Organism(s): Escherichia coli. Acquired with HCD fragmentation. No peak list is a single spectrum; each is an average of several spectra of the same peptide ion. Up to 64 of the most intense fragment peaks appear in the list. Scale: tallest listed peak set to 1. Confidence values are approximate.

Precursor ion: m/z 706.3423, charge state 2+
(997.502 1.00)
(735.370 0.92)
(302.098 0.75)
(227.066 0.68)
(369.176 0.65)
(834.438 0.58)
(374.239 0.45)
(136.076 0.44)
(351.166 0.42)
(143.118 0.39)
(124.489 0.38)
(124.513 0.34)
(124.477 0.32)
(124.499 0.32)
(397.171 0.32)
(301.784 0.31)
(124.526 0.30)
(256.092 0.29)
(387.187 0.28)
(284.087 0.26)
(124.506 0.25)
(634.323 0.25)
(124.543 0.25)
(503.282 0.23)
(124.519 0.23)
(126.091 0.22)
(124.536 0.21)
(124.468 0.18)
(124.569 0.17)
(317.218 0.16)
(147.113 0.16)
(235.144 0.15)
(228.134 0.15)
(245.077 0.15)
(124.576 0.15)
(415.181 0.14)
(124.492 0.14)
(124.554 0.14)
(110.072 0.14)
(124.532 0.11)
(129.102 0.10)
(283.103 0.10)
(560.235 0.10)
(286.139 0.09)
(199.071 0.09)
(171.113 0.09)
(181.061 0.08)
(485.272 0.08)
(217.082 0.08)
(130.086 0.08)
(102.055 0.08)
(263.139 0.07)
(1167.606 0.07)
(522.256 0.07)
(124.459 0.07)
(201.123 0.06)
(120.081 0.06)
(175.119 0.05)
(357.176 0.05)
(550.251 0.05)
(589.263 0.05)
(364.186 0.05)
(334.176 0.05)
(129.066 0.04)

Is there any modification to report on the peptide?
Yes, this peptide has acetylation on K11.

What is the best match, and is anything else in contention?
EDGIYVTMEGK(ac)K - 99%

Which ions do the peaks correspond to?
| m/z | ion |
|---|---|
| 147.113 | y(1) |
| 317.218 | y(2) |
| 374.239 | y(3) |
| 503.282 | y(4) |
| 634.323 | y(5) |
| 735.370 | y(6) |
| 834.438 | y(7) |
| 997.502 | y(8) |
| 1167.606 | y(10) |
| 245.077 | b(2) |
| 302.098 | b(3) |
| 415.181 | b(4) |
| 129.102 | y(1)-H2O |
| 130.086 | y(1)-NH3 |
| 485.272 | y(4)-H2O |
| 227.066 | b(2)-H2O |
| 284.087 | b(3)-H2O |
| 397.171 | b(4)-H2O |
| 560.235 | b(5)-H2O |
| 102.055 | a(1) |
| 217.082 | a(2) |
| 387.187 | a(4) |
| 171.113 | internal GI |
| 201.123 | internal VT |
| 228.134 | internal GK(ac) |
| 235.144 | internal YV-CO |
| 263.139 | internal YV |
| 286.139 | internal DGI |
| 334.176 | internal GIY |
| 357.176 | internal EGK(ac) |
| 364.186 | internal YVT |
| 126.091 | immonium K(ac)-NH3 |
| 136.076 | immonium Y |
| 143.118 | immonium K(ac) |

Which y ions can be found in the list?
y1, y2, y3, y4, y5, y6, y7, y8 and y10.

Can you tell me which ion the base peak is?
The ion observed at m/z 997.502 is y(8). It represents the last 8 residues (YVTMEGKK), charge 1+.

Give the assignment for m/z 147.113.
Peak at m/z 147.113, assigned y(1): the last residue (K), charge 1+.